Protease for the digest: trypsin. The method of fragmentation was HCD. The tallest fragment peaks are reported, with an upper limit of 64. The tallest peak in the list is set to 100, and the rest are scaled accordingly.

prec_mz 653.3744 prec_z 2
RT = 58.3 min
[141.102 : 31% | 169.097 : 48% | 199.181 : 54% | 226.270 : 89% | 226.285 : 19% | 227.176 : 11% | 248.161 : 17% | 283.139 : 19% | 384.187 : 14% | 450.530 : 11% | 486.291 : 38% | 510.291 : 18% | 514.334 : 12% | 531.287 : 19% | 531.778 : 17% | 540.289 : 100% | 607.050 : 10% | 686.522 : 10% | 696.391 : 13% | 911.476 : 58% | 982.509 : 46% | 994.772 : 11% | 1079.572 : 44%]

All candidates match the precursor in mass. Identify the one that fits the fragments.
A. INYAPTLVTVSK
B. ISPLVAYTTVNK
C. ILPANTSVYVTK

Pick C, ILPANTSVYVTK.

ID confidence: near certain
Fragment ions:
y2	248.16
y4	510.29
y6	696.39
y8	911.48
y9	982.51
y10	1079.57
y10++	540.29
b2	227.18
y10-H2O++	531.29
y10-NH3++	531.78
a2	199.18
int. PA-CO	141.10
int. PA	169.10
int. PAN	283.14
int. PANT	384.19